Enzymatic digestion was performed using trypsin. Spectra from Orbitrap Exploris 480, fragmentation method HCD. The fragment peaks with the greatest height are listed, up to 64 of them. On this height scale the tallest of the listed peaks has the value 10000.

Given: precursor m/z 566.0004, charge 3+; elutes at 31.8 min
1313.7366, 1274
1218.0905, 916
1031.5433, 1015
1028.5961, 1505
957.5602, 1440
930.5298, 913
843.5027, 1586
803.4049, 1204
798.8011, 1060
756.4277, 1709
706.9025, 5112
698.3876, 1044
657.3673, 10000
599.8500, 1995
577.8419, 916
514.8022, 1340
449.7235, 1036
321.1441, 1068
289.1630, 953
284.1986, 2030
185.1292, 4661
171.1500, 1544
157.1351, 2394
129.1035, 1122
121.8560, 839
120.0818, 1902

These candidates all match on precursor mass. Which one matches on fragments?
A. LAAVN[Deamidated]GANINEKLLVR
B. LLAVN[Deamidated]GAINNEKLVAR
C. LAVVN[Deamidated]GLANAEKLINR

LAVVN[Deamidated]GLANAEKLINR, candidate C. b and y ions matched in the spectrum: 2 for A, 0 for B and 12 for C.

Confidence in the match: 99%
Annotated peaks: y12(2+) = 657.37, y13(2+) = 706.90, b2 = 185.13, a2 = 157.14, b3 = 284.20, y11(2+) = 599.85, y14(2+) = 756.43, y7 = 843.50, y9 = 1028.60, y8 = 957.56, y9(2+) = 514.80, y12 = 1313.74, y13-NH3(2+) = 698.39, y2 = 289.16